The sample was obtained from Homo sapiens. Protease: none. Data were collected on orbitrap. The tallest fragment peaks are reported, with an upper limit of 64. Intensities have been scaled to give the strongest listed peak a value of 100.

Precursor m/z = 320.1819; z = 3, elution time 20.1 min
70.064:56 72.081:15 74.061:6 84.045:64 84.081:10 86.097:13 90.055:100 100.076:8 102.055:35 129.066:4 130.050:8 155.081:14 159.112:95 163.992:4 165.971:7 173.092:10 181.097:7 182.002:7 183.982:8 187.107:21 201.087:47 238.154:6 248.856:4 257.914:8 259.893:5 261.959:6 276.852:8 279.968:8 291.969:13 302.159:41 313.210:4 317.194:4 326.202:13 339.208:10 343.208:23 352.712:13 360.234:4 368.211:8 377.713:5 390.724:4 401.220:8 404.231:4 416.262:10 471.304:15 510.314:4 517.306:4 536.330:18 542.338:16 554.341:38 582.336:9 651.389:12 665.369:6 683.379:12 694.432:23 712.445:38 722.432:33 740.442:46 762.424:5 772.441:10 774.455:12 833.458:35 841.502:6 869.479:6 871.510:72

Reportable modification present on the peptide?
Nope.

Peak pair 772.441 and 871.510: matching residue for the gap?
Here the gap is 99.069, a match for valine (V) with its residue mass of 99.068.

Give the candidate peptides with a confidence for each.
1. SVRKPTAEA, very strong, 99%

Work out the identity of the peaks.
90.055 [y1], 772.441 [y7], 871.510 [y8], 187.107 [b2], 343.208 [b3], 471.304 [b4], 740.442 [b7], 869.479 [b8], 201.087 [y2-H2O], 377.713 [y7-H2O++], 651.389 [b6-H2O], 326.202 [b6-H2O++], 722.432 [b7-H2O], 159.112 [a2], 712.445 [a7], 155.081 [internal TA-H2O], 173.092 [internal TA], 70.064 [imm. P], 72.081 [imm. V], 74.061 [imm. T], 84.045 [imm. E-H2O], 84.081 [imm. K-NH3], 102.055 [imm. E]

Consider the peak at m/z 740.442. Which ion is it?
Identity of m/z 740.442: b7 - the first 7 residues (SVRKPTA), charge 1+.

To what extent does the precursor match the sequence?
We calculate m/z 320.1821, so the error is -0.5 ppm.